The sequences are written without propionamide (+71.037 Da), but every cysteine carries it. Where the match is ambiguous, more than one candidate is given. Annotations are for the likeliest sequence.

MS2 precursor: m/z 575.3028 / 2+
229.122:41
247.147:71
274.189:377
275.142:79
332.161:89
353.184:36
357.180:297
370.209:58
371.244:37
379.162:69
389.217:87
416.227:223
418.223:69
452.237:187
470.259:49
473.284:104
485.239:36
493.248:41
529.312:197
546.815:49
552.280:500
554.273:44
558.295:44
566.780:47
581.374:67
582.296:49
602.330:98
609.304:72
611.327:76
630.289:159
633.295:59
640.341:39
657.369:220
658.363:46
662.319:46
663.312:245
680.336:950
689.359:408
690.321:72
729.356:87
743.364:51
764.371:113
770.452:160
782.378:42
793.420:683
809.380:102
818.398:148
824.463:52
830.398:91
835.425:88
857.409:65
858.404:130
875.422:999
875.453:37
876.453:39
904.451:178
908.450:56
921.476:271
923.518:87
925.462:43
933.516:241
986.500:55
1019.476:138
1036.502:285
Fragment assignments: 680.34 (y5), 793.42 (y6), 552.28 (y4), 274.19 (y2), 357.18 (b3), 1036.50 (y8), 921.48 (y7), 663.31 (y5-17), 452.24 (y7-18^2), 904.45 (y7-17), 1019.48 (y8-17), 858.40 (b7-18), 332.16 (y5-17^2), 389.22 (y3), 370.21 (int(QLQ)), 743.36 (b6-18), 470.26 (b4), 566.78 (parent-17^2), 662.32 (y5-18), 229.12 (b2), 485.24 (int(DQLQ))
Likeliest peptide: LDQLQYDVR (prob. 99%)
Modified residues: none
Formula: C50H80N14O17
Calculated mass: 1148.5826 Da
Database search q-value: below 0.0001
Protein: Misshapen-like kinase 1 (MINK1, Q8N4C8)
Taxon: Homo sapiens
Precursor neutral mass: 1148.591 Da
Residues whose order the peaks leave open: V8-R9
Looks chimeric with: SQYLQLGPSR, charge 2, m/z 574.81; its peaks: 379.16 (b3), 416.23 (y4), 529.31 (y5), 657.37 (y6), 770.45 (y7), 933.52 (y8)

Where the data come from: Organism: Homo sapiens. The sample was digested using trypsin. Mass spectrometer: timsTOF Pro.